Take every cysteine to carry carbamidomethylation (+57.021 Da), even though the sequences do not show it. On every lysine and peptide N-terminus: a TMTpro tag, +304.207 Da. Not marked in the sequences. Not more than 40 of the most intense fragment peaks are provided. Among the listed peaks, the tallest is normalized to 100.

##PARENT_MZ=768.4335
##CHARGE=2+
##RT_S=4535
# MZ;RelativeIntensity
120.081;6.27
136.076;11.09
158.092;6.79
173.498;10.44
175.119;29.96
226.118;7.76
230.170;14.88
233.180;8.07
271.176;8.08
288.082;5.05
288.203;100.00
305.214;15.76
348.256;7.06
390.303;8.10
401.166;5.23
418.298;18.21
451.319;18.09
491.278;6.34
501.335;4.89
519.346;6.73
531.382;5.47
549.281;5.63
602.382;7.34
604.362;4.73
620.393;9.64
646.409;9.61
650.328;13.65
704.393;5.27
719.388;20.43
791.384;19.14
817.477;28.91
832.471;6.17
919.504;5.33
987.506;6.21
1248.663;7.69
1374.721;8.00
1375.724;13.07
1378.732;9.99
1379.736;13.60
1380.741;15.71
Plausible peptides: {"GELDLSLTDLR": "99%"}
Mods: only the fixed ones; Error: -0.2 ppm; Explained intensity: 48%; Bonds covered: 7 of 10; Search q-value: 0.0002; Species: Rattus norvegicus
Fragment ions:
- y1-17, 158.092
- y1, 175.119
- y2-17, 271.176
- y2, 288.203
- intact tag, 305.214
- b2, 491.278
- b3, 604.362
- y6, 704.393
- b4, 719.388
- y7, 817.477
- b5, 832.471
- b6, 919.504
- b9, 1248.663

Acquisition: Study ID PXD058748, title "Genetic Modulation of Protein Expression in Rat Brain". Derived from Rattus norvegicus. Recorded for this sample: material: whole brain. Cleavage enzyme: trypsin. Instrument = Orbitrap Fusion; fragmentation = HCD.